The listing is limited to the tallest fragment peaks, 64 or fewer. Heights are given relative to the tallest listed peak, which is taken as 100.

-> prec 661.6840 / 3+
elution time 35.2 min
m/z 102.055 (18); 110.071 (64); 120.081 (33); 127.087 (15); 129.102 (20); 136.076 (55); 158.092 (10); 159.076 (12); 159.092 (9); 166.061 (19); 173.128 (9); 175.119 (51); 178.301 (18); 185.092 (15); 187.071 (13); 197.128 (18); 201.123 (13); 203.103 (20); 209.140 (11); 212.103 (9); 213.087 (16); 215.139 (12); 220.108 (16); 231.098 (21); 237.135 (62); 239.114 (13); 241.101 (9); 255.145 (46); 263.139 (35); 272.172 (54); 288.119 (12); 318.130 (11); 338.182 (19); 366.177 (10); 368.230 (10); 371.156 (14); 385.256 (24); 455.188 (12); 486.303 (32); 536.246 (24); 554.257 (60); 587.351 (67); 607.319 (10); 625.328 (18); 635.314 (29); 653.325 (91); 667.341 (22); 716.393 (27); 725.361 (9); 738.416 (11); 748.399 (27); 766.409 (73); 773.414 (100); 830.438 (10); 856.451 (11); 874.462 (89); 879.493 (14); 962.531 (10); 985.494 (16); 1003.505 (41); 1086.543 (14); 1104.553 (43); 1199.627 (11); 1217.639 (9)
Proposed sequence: VHTTDVLLTETGETTLPR
Reliability: 99%
Lower-ranked matches: nothing close
Error: -0.9 ppm; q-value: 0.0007; Order not shown by the fragments: V1-H2, T4-D5
Peak labels: [(102.06, "immonium E"), (110.07, "immonium H"), (158.09, "y1-NH3"), (159.08, "int TG"), (175.12, "y1"), (185.09, "int TT-H2O"), (187.07, "int GE"), (197.13, "int LT-H2O"), (203.10, "int TT"), (209.14, "a2"), (213.09, "int TE-H2O"), (215.14, "int LT"), (231.10, "int TE"), (237.14, "b2"), (239.11, "int HT"), (255.15, "y2-NH3"), (272.17, "y2"), (288.12, "int ETG"), (318.13, "int TTD"), (338.18, "b3"), (368.23, "y3-NH3"), (385.26, "y3"), (455.19, "int HTTD"), (486.30, "y4"), (536.25, "b5-H2O"), (554.26, "b5"), (587.35, "y5"), (625.33, "b12-H2O²⁺"), (635.31, "b6-H2O"), (653.33, "b6"), (716.39, "y6"), (738.42, "a7"), (748.40, "b7-H2O"), (766.41, "b7"), (773.41, "y7"), (874.46, "y8"), (879.49, "b8"), (962.53, "b9-H2O"), (985.49, "y9-H2O"), (1003.51, "y9"), (1086.54, "y10-H2O"), (1104.55, "y10"), (1199.63, "y11-H2O"), (1217.64, "y11")]

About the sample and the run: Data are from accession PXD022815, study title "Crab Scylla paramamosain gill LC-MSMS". This sample is of Scylla paramamosain origin. Enzymatic digestion was performed using trypsin. Instrument: Orbitrap Fusion Lumos; fragmentation: HCD.